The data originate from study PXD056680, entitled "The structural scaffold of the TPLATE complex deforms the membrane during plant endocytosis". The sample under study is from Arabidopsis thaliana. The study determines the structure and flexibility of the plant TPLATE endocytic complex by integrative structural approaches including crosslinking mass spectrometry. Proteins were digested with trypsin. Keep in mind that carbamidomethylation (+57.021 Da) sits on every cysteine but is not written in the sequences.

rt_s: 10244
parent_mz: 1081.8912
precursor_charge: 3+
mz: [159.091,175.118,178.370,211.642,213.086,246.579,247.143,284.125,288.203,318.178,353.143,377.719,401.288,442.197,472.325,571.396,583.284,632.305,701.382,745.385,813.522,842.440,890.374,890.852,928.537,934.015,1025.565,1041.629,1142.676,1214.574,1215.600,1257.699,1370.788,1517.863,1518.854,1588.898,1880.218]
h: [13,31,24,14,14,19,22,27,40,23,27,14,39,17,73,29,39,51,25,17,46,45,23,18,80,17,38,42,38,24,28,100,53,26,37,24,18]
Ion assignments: y1 +R = 175.118, y2 +I = 288.203, y3 +I = 401.288, y4 +A = 472.325, y5 +V = 571.396, y7 +EL = 813.522, y8 +D = 928.537, y9 +I = 1041.629, y10 +T = 1142.676, y11 +D = 1257.699, y12 +L = 1370.788, y13 +F = 1517.863, y14 +A = 1588.898, b2 +FV = 247.143, b3 +A = 318.178, b6 +ADQ = 632.305, b8 +PI = 842.440, b11 +WAD = 1214.574, internal-DP = 213.086, internal-ADP = 284.125, internal-PIWAD = 583.284, immonium W = 159.091, y13+i = 1518.854
First choice: FVAADQPIWADPADSAAFLDTIDELVAIIR
Conf.: 99%
Monoisotopic mass: 3242.6499 Da
Intensity explained: 75%
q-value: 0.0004